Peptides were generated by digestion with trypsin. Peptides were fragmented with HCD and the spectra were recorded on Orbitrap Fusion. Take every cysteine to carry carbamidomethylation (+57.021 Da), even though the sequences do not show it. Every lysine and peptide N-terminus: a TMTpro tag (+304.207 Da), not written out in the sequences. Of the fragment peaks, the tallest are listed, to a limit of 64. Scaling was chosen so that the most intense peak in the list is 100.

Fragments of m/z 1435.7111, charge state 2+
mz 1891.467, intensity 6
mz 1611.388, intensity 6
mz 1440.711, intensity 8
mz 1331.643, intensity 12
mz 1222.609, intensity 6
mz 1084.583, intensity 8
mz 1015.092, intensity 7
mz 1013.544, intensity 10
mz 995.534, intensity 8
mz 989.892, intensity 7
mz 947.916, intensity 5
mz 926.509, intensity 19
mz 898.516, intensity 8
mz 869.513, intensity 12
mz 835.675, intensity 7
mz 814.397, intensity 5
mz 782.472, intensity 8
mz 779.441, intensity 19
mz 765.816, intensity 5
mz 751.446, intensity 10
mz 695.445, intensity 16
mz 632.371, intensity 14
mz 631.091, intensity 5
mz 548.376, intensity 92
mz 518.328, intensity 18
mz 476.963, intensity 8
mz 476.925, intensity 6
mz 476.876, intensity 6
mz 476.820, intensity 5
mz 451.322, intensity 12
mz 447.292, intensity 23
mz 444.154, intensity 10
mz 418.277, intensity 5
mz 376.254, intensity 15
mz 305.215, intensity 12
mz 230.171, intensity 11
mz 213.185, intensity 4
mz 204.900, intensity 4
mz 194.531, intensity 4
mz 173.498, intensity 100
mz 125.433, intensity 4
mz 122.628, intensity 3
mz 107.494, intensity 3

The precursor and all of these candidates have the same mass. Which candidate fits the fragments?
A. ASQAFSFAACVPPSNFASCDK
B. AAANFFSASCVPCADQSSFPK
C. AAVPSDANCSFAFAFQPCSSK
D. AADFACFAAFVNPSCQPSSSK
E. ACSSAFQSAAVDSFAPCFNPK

Which one? B, AAANFFSASCVPCADQSSFPK. b and y ions matched: 2 for A, 15 for B, 3 for C, 3 for D and 3 for E.

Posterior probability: 0.99
Ions assigned: y1 (451.322); y2 (548.376); y3 (695.445); y4 (782.472); y5 (869.513); y10 (1440.711); b1 (376.254); b2 (447.292); b3 (518.328); b4 (632.371); b5 (779.441); b6 (926.509); b7 (1013.544); b8 (1084.583); b10 (1331.643); b7-H2O (995.534); a5 (751.446); a6 (898.516); internal-PCAD (444.154); tag ion (305.215)